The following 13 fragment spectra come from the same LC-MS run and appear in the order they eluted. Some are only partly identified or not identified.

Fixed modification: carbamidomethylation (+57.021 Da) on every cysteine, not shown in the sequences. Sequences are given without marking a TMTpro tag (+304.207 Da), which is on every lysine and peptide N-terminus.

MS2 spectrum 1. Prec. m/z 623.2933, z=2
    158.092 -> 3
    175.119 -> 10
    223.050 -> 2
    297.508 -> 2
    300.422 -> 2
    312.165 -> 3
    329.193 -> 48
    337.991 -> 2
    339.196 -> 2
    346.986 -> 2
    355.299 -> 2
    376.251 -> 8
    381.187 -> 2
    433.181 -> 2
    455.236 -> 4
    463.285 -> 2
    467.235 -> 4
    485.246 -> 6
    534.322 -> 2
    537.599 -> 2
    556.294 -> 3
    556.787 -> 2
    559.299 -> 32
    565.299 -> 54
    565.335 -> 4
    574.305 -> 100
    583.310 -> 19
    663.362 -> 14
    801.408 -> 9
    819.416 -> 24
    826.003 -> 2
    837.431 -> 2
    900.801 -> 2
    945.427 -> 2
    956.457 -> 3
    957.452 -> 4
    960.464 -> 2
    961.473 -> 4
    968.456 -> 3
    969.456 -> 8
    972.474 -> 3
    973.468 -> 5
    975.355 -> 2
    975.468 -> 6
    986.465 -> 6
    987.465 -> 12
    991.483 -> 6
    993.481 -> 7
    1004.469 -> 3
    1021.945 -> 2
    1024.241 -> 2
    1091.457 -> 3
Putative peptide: ASAESS(+79.97)PGR
Assignment confidence: 90%
Competing matches: ASAES(+79.97)SPGR - 5%
Too few site-determining ions to place the modification firmly.
Peak annotations for the leading candidate:
158.092 y(1)-NH3
175.119 y(1)
312.165 y(3)-NH3
329.193 y(3)
376.251 b(1)
463.285 b(2)
485.246 y(5)-H3PO4
534.322 b(3)
574.305 p-H3PO4^2+
663.362 b(4)
819.416 b(6)-H3PO4

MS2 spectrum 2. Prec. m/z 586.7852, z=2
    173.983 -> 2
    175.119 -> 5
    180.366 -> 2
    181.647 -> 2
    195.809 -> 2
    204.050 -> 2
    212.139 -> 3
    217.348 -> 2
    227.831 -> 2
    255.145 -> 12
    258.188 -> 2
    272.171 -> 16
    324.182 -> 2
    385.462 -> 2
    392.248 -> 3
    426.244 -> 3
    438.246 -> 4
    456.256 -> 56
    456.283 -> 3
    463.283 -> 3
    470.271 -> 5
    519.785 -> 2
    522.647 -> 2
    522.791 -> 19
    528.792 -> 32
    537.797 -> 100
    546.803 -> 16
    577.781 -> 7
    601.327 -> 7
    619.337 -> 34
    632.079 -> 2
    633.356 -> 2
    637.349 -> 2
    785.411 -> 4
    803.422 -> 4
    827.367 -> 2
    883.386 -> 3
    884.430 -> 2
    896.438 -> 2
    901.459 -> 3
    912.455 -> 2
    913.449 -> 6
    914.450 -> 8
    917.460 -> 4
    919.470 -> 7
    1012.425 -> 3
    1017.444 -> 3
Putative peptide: SASS(+79.97)PSPR
Assignment confidence: 70%
Competing matches: SASSPS(+79.97)PR - 20%
Too few site-determining ions to place the modification firmly.
Peak annotations for the leading candidate:
175.119 y(1)
255.145 y(2)-NH3
272.171 y(2)
392.248 b(1)
438.246 y(4)-H2O
456.256 y(4)
463.283 b(2)
537.797 p-H3PO4^2+
577.781 p-H2O^2+
619.337 b(4)-H3PO4
803.422 b(6)-H3PO4
883.386 b(6)-H2O

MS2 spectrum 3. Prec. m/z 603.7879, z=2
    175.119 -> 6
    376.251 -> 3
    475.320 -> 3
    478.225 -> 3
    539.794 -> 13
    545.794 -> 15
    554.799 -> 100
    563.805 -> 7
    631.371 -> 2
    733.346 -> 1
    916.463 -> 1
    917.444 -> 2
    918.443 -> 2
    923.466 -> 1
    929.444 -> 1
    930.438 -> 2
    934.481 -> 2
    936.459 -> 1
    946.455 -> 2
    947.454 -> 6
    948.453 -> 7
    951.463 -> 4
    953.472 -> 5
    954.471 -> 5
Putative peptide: AVSS(+79.97)SSER
Assignment confidence: 50%
Competing matches: AVS(+79.97)SSSER - 45%
Too few site-determining ions to place the modification firmly.
Peak annotations for the leading candidate:
175.119 y(1)
376.251 b(1)
475.320 b(2)
478.225 y(4)
554.799 p-H3PO4^2+
631.371 b(4)-H3PO4
733.346 y(7)-H3PO4
934.481 b(7)-H3PO4

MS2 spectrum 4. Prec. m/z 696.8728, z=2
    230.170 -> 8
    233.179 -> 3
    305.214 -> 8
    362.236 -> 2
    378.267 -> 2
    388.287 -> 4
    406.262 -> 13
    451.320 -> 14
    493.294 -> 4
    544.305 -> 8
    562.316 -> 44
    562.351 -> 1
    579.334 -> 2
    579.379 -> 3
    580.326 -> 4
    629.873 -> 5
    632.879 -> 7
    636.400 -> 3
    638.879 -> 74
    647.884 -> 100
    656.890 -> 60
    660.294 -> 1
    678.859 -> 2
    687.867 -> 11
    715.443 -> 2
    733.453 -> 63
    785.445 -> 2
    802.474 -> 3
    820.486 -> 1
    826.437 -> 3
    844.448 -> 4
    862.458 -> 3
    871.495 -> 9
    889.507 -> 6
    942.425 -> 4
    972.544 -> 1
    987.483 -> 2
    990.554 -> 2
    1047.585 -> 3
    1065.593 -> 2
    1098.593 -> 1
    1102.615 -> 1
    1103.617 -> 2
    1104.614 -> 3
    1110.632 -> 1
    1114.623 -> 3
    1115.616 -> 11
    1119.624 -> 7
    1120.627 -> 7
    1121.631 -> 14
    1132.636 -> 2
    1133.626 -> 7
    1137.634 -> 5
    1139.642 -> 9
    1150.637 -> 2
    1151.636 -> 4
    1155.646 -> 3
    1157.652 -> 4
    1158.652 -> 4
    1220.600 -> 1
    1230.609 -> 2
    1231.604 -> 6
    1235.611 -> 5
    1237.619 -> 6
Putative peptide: TSS(+79.97)PGQK
Assignment confidence: 95%
Peak annotations:
305.214 tag ion
378.267 a(1)
406.262 b(1)
451.320 y(1)
493.294 b(2)
562.316 b(3)-H3PO4
562.351 y(2)-NH3
579.379 y(2)
636.400 y(3)
647.884 p-H3PO4^2+
660.294 b(3)
687.867 p-H2O^2+
715.443 y(4)-H2O
733.453 y(4)
802.474 y(5)-H3PO4
844.448 b(6)-H3PO4
889.507 y(6)-H3PO4
942.425 b(6)
987.483 y(6)

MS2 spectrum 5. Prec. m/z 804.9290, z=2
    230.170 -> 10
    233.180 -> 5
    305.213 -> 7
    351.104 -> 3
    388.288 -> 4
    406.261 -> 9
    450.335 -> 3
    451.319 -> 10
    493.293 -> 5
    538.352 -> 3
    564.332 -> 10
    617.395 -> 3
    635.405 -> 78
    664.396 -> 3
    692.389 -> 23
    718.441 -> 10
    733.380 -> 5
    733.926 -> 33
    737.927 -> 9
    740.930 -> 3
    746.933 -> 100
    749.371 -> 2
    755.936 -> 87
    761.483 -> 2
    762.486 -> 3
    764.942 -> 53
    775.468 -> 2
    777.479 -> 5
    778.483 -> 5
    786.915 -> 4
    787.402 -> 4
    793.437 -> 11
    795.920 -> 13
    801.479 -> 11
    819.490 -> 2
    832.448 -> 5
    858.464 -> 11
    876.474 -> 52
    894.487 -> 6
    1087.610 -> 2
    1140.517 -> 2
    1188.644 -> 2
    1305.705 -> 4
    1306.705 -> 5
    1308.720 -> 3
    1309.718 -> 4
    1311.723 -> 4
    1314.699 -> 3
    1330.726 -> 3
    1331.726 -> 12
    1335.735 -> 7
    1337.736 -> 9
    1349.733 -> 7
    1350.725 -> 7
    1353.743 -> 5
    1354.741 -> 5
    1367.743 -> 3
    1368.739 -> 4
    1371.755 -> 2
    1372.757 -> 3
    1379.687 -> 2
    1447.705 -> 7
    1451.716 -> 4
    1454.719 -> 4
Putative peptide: TSAQTT(+79.97)PSK
Assignment confidence: 99%
Peak annotations:
305.213 tag ion
406.261 b(1)
451.319 y(1)
493.293 b(2)
538.352 y(2)
564.332 b(3)
617.395 y(3)-H2O
635.405 y(3)
664.396 a(4)
692.389 b(4)
718.441 y(4)-H3PO4
755.936 p-H3PO4^2+
793.437 b(5)
795.920 p-H2O^2+
819.490 y(5)-H3PO4
876.474 b(6)-H3PO4
1140.517 b(8)-H2O

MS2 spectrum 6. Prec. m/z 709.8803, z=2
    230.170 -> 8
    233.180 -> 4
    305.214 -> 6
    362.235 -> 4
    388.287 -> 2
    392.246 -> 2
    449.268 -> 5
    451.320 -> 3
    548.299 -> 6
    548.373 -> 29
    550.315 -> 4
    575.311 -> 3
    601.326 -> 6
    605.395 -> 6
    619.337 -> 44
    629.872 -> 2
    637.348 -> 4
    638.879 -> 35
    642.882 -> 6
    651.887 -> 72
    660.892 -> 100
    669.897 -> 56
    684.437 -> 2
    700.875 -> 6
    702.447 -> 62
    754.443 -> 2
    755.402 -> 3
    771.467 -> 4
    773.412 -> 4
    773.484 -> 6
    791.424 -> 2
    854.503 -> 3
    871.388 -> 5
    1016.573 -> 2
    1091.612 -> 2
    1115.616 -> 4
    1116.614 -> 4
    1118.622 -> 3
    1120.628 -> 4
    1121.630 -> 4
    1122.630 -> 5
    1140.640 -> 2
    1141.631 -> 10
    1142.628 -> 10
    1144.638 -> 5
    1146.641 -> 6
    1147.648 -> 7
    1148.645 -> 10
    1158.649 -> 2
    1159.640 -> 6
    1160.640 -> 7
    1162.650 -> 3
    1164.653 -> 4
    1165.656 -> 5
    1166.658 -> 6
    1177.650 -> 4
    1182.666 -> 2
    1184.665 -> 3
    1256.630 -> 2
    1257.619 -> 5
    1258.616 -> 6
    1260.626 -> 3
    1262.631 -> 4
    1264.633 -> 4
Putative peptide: GSTS(+79.97)PGPK
Assignment confidence: 99%
Peak annotations:
305.214 tag ion
362.235 b(1)
449.268 b(2)
451.320 y(1)
548.373 y(2)
550.315 b(3)
605.395 y(3)
619.337 b(4)-H3PO4
660.892 p-H3PO4^2+
684.437 y(4)-H2O
700.875 p-H2O^2+
702.447 y(4)
771.467 y(5)-H3PO4
773.412 b(6)-H3PO4
871.388 b(6)

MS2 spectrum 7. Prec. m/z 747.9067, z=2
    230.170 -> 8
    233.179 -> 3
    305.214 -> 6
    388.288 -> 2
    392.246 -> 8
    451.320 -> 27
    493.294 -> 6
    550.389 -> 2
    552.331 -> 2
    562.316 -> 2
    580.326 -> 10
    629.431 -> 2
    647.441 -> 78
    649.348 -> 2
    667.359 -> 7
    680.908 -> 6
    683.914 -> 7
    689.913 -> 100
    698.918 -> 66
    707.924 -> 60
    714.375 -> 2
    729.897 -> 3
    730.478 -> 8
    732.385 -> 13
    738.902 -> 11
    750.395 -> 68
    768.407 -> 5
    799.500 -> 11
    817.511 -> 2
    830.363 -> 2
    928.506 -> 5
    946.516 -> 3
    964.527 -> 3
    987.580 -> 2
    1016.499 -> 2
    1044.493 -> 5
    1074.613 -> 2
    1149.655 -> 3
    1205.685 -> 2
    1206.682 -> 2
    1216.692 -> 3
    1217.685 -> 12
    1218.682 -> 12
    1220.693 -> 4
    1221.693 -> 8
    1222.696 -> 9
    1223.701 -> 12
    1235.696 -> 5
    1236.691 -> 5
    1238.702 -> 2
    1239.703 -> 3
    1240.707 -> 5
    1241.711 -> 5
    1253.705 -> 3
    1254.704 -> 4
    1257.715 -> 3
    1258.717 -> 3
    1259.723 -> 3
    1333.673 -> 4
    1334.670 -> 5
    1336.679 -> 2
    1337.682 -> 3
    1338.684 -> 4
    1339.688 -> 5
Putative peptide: STSST(+79.97)PVK
Assignment confidence: 99%
Peak annotations:
305.214 tag ion
392.246 b(1)
451.320 y(1)
493.294 b(2)
550.389 y(2)
552.331 a(3)
562.316 b(3)-H2O
580.326 b(3)
629.431 y(3)-H2O
647.441 y(3)
649.348 b(4)-H2O
667.359 b(4)
698.918 p-H3PO4^2+
730.478 y(4)-H3PO4
738.902 p-H2O^2+
750.395 b(5)-H3PO4
817.511 y(5)-H3PO4
830.363 b(5)-H2O
946.516 b(7)-H3PO4
1016.499 a(7)
1044.493 b(7)

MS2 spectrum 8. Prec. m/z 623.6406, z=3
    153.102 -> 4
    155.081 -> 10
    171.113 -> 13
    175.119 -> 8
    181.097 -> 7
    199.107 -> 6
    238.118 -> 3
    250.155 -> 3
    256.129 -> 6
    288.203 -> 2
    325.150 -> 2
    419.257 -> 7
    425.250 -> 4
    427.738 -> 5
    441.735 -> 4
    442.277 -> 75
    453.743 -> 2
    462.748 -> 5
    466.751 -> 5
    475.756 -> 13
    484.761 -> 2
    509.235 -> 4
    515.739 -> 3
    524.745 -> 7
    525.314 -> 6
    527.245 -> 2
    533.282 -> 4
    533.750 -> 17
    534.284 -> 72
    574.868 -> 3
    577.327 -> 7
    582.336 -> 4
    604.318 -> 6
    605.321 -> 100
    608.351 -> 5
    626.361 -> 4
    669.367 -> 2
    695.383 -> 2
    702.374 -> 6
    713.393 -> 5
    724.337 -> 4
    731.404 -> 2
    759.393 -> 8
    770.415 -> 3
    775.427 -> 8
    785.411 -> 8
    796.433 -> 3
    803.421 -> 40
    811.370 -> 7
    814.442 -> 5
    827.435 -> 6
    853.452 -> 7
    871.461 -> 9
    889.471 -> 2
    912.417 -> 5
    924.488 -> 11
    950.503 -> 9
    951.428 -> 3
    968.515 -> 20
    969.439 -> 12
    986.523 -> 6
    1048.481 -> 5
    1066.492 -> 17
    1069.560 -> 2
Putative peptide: NDAPTPGTSTT(+79.97)PGLR
Assignment confidence: 95%
Peak annotations:
155.081 int PG
171.113 int GL
175.119 y(1)
181.097 int PT-H2O
199.107 int PT
238.118 int TPG-H2O
256.129 int TPG
288.203 y(2)
419.257 b(1)
425.250 y(4)-NH3
442.277 y(4)
484.761 y(10)-H3PO4^2+
524.745 y(10)-H2O^2+
525.314 y(5)-H3PO4
533.750 y(10)^2+
534.284 b(2)
577.327 a(3)
605.321 b(3)
626.361 y(6)-H3PO4
702.374 b(4)
713.393 y(7)-H3PO4
724.337 y(6)
775.427 a(5)
785.411 b(5)-H2O
803.421 b(5)
811.370 y(7)
814.442 y(8)-H3PO4
871.461 y(9)-H3PO4
912.417 y(8)
951.428 y(9)-H2O
968.515 y(10)-H3PO4
969.439 y(9)
1048.481 y(10)-H2O
1066.492 y(10)
1069.560 y(11)-H3PO4

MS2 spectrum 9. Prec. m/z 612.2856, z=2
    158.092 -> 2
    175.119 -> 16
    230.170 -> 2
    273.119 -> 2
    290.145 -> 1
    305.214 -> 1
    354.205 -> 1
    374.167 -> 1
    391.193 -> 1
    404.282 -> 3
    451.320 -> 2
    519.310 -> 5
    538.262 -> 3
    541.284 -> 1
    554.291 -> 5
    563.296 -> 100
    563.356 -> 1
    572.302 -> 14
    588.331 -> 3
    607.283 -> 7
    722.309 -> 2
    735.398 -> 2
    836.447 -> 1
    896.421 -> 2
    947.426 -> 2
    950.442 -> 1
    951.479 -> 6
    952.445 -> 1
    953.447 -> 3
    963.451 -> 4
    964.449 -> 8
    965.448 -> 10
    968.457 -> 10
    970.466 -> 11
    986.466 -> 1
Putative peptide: VDS(+79.97)FTDR
Assignment confidence: 98%
Peak annotations:
158.092 y(1)-NH3
175.119 y(1)
273.119 y(2)-NH3
290.145 y(2)
305.214 tag ion
374.167 y(3)-NH3
391.193 y(3)
404.282 b(1)
519.310 b(2)
538.262 y(4)
563.296 p-H3PO4^2+
588.331 b(3)-H3PO4
607.283 y(5)-H3PO4
722.309 y(6)-H3PO4
735.398 b(4)-H3PO4
836.447 b(5)-H3PO4
951.479 b(6)-H3PO4

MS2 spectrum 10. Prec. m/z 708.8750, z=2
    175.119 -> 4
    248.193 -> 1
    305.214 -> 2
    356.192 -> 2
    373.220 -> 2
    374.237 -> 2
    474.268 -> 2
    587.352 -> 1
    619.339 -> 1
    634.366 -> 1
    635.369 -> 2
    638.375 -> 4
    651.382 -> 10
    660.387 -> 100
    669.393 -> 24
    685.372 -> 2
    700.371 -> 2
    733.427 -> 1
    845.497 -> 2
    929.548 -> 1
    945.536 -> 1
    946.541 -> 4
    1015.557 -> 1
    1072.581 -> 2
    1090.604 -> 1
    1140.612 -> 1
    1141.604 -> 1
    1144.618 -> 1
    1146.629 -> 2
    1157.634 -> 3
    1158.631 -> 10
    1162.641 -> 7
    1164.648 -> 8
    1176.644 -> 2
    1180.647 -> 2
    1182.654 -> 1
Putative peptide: S(+79.97)TGSLLTPTR
Assignment confidence: 90%
Peak annotations:
175.119 y(1)
305.214 tag ion
356.192 y(3)-NH3
373.220 y(3)
474.268 y(4)
587.352 y(5)
619.339 b(4)-H3PO4
945.536 y(9)

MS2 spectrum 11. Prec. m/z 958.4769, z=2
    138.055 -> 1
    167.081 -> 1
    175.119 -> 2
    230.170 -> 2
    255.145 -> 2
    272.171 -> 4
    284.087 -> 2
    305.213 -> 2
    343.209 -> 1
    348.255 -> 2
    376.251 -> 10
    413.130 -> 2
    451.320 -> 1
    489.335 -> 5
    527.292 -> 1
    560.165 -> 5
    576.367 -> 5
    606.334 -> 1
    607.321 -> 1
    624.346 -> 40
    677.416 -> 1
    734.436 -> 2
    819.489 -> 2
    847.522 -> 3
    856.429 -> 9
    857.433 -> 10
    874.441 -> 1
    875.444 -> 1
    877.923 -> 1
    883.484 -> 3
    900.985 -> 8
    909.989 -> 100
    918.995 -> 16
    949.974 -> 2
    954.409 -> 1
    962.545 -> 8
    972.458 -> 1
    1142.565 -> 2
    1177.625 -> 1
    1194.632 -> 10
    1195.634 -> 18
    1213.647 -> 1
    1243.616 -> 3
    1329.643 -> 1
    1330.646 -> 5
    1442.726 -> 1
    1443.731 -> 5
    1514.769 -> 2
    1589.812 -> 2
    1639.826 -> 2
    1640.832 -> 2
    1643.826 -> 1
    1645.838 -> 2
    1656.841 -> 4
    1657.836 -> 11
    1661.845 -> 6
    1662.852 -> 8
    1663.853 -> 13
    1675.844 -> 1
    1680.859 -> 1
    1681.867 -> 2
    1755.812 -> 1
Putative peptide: ALSTGLDYS(+79.97)PPSAPR
Assignment confidence: 99%
Peak annotations:
175.119 y(1)
255.145 y(2)-NH3
272.171 y(2)
305.213 tag ion
343.209 y(3)
348.255 a(1)
376.251 b(1)
489.335 b(2)
527.292 y(5)
576.367 b(3)
606.334 y(6)-H2O
607.321 y(6)-NH3
624.346 y(6)
677.416 b(4)
734.436 b(5)
847.522 b(6)
856.429 y(8)-H3PO4
954.409 y(8)
962.545 b(7)
1194.632 b(9)-H3PO4
1329.643 y(13)-H3PO4
1442.726 y(14)-H3PO4

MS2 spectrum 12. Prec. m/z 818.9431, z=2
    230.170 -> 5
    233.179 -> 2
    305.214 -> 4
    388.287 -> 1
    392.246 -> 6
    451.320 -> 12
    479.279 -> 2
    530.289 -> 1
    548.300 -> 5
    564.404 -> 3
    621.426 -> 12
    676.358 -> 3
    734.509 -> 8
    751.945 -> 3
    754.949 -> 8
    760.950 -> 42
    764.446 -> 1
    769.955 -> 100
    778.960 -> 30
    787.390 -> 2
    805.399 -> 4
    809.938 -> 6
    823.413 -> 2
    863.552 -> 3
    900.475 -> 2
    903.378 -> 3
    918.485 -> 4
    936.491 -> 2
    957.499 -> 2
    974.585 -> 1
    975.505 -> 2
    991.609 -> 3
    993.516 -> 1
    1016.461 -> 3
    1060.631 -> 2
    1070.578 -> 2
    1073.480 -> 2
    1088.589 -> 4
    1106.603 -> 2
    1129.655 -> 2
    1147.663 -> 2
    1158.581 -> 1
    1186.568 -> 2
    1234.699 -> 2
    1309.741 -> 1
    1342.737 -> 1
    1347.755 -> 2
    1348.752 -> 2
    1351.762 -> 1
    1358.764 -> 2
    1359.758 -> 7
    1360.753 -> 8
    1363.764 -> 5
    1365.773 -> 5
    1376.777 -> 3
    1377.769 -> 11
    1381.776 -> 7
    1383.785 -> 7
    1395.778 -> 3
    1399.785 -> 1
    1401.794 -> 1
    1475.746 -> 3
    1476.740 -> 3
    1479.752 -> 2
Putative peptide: SSS(+79.97)QELGLK
Assignment confidence: 98%
Peak annotations:
305.214 tag ion
392.246 b(1)
451.320 y(1)
479.279 b(2)
548.300 b(3)-H3PO4
564.404 y(2)
621.426 y(3)
676.358 b(4)-H3PO4
734.509 y(4)
769.955 p-H3PO4^2+
805.399 b(5)-H3PO4
809.938 p-H2O^2+
863.552 y(5)
903.378 b(5)
918.485 b(6)-H3PO4
974.585 y(6)-NH3
975.505 b(7)-H3PO4
991.609 y(6)
1016.461 b(6)
1060.631 y(7)-H3PO4
1073.480 b(7)
1088.589 b(8)-H3PO4
1147.663 y(8)-H3PO4
1186.568 b(8)

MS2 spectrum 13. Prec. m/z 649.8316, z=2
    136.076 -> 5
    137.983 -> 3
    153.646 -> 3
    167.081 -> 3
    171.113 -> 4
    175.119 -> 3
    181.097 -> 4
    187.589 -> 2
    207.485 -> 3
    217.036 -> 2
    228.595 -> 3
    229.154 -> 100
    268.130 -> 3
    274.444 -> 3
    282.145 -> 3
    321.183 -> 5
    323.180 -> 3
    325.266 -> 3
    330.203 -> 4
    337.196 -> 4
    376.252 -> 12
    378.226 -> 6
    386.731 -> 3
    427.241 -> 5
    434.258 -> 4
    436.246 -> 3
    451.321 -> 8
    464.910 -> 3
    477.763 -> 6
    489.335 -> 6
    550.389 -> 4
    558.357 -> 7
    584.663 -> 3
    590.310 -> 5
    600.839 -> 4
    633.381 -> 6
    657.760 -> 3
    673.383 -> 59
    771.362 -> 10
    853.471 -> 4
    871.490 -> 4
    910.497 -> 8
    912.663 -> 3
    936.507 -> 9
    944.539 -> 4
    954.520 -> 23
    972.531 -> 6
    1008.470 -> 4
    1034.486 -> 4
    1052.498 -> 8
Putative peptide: ALS(+79.97)DPTTPL
Assignment confidence: 99%
Peak annotations:
229.154 y(2)
330.203 y(3)
376.252 b(1)
489.335 b(2)
558.357 b(3)-H3PO4
600.839 p-H3PO4^2+
673.383 b(4)-H3PO4
771.362 b(4)
871.490 b(6)-H3PO4
972.531 b(7)-H3PO4
1052.498 b(7)-H2O

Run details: The biological material was derived from Homo sapiens. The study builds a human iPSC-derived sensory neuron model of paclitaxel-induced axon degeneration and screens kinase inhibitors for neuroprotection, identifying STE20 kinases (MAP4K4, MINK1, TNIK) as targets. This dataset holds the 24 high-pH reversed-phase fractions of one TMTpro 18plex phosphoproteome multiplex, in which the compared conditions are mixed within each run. Conditions of this sample: run type: fraction series; extract: Fe-NTA phosphopeptide enrichment; fraction: 20. Protease used: trypsin. Instrument = Orbitrap Ascend; fragmentation = HCD.